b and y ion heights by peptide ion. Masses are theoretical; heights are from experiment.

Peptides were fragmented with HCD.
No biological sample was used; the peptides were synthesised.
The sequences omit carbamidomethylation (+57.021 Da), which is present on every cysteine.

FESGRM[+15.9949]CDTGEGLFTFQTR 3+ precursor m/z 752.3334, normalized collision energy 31
175.119 29 y1
276.167 10 y2
277.118 32 b2
400.208 6 y6++
404.225 14 y3
551.294 34 y4
652.341 81 y5
672.253 16 b12++
799.410 100 y6
912.494 17 y7
969.515 39 y8
989.941 23 y17++
1155.579 12 y10
1343.499 15 b12

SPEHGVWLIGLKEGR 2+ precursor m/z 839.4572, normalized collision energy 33
175.119 10 y1
185.092 8 b2
232.140 22 y2
314.135 6 b3
361.183 9 y3
451.194 20 b4
489.278 14 y4
508.215 23 b5
607.283 41 b6
614.364 8 y11++
659.369 47 b12++
659.383 47 y6
682.893 71 y12++
747.415 12 y13++
772.468 36 y7
793.363 13 b7
795.941 18 y14++
885.552 39 y8
906.447 17 b8
1019.531 10 b9
1071.631 100 y9
1170.699 22 y10
1227.721 94 y11
1364.780 21 y12
1493.822 11 y13

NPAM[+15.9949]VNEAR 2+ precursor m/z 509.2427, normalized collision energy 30
175.119 35 y1
212.103 38 b2
245.124 6 y4++
246.156 30 y2
283.140 22 b3
375.199 7 y3
452.221 100 y8++
489.242 43 y4
588.310 44 y5
735.345 75 y6
806.383 38 y7

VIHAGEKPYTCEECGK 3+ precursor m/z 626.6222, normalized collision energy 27
147.113 11 y1
204.134 7 y2
213.160 7 b2
350.219 40 b3
364.165 9 y3
421.256 13 b4
493.208 4 y4
572.226 16 y9++
607.320 4 b6
622.250 4 y5
636.273 9 y10++
729.305 45 y12++
735.415 7 b7
757.851 6 b13++
764.824 100 y13++
782.281 10 y6
833.353 76 y14++
883.328 11 y7
889.895 3 y15++
1046.392 7 y8
1143.445 25 y9

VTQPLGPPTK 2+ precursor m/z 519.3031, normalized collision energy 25
147.113 1 y1
201.123 12 b2
248.160 1 y2
306.689 1 y6++
329.182 5 b3
345.213 1 y3
355.216 5 y7++
419.245 7 y8++
426.235 1 b4
442.266 9 y4
469.769 6 y9++
499.287 15 y5
539.319 1 b5
596.340 1 b6
612.372 4 y6
693.393 1 b7
709.424 100 y7
837.483 12 y8
891.493 1 b9
938.531 4 y9

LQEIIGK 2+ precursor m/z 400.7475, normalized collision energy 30
147.113 11 y1
204.134 75 y2
242.150 20 b2
317.218 57 y3
344.205 19 y6++
371.193 67 b3
484.277 25 b4
559.345 13 y5
687.404 100 y6

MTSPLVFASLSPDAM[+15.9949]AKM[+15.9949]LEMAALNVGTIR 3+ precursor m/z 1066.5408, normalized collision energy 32
175.119 94 y1
233.095 29 b2
320.127 15 b3
446.272 50 y4
530.264 49 b5
545.341 21 y5
629.333 27 b6
659.383 50 y6
772.468 39 y7
843.505 67 y8
914.542 53 y9
926.478 45 y17++
1032.518 92 y19++
1045.582 85 y10
1076.034 71 y20++
1132.576 48 y21++
1174.625 59 y11
1176.092 53 y22++
1211.611 75 y23++
1285.145 100 y24++
1287.709 39 y12
1334.679 24 y25++
1434.744 42 y13

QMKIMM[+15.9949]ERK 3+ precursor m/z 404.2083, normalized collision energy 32
147.113 20 y1
152.111 43 y2++
290.150 17 y4++
303.214 54 y2
355.670 48 y5++
388.201 26 b3
412.212 53 y6++
432.257 100 y3
476.259 61 y7++
532.756 19 b8++
541.780 13 y8++
579.292 86 y4
632.326 8 b5
710.332 73 y5
823.416 41 y6
951.511 4 y7

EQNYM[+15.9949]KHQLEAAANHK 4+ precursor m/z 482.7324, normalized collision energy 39
147.113 71 y1
235.130 12 y4++
258.108 14 b2
270.648 25 y5++
284.172 79 y2
398.215 57 y3
469.252 100 y4
540.289 83 y5
559.789 19 y10++
600.293 12 y15+++
611.326 73 y6
740.369 39 y7
853.453 12 y8
981.511 10 y9